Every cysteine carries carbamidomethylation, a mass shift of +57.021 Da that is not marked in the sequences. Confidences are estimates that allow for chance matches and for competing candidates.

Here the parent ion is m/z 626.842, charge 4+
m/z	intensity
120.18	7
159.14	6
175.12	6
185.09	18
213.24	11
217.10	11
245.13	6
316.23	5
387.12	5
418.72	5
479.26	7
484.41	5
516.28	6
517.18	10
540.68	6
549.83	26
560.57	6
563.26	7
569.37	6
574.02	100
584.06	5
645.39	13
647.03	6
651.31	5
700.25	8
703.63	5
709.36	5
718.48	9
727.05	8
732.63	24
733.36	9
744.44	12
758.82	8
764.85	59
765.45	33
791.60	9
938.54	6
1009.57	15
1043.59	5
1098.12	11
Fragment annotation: {"y1+": 175.12, "y3+": 387.12, "y4+": 516.28, "y5+": 645.39, "y6+": 744.44, "y9+": 1043.59, "y18+++": 700.25, "y19++": 1098.12, "y19+++": 732.63, "y20+++": 764.85, "b2+": 213.24, "b7++": 418.72, "b10++": 574.02, "a2+": 185.09, "y20-H2O+++ or b14-NH3++": 758.82, "Imm-W": 159.14}
Candidate sequences:
1) VLPPSWRPDVEGKADLVEEIVR - secure, 99%
Modifications: none
Molecular formula: C113H182N30O34
Theoretical neutral mass: 2503.3435 Da
Intensity explained: 58%
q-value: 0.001
Measured neutral mass: 2503.339 Da

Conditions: Origin (species): Methylorubrum extorquens PA1. Sample details: strain: PA1; material: bacterial cells. Peptides were generated by digestion with trypsin. Run on Orbitrap Fusion, fragmented with HCD. Expect fragment mass errors of up to 0.5 m/z.